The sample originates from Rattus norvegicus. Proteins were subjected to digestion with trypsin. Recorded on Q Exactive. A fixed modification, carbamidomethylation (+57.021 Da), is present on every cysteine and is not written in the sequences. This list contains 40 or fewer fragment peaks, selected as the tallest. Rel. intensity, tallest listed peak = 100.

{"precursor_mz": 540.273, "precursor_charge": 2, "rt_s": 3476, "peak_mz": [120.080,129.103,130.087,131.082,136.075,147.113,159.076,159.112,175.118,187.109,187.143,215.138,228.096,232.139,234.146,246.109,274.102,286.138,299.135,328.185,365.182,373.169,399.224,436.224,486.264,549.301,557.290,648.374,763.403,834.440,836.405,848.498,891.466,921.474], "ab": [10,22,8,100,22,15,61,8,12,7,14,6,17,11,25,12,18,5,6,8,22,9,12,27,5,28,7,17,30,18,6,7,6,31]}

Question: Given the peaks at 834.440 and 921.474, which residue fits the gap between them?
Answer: A residue mass of 87.032, that of serine (S), matches the observed gap of 87.034.

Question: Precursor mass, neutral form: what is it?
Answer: 1078.531 Da, which is the difference m/z − 1.00728 multiplied by 2.

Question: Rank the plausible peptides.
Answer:
1. SASADVLAMSK (0.99)

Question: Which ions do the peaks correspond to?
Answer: y1 = 147.113 | y2 = 234.146 | y3 = 365.182 | y4 = 436.224 | y5 = 549.301 | y6 = 648.374 | y7 = 763.403 | y8 = 834.440 | y9 = 921.474 | b2 = 159.076 | b3 = 246.109 | y1-H2O = 129.103 | y1-NH3 = 130.087 | b3-H2O = 228.096 | b4-H2O = 299.135 | a2 = 131.082 | int. SAD = 274.102 | int. ADV = 286.138 | int. DVL = 328.185 | int. SADV = 373.169 | int. ADVL = 399.224

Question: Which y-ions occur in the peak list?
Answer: y1, y2, y3, y4, y5, y6, y7, y8 and y9.

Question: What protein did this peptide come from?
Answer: Cytochrome b-c1 complex subunit Rieske, mitochondrial (Uqcrfs1, P20788), residues 141 to 151.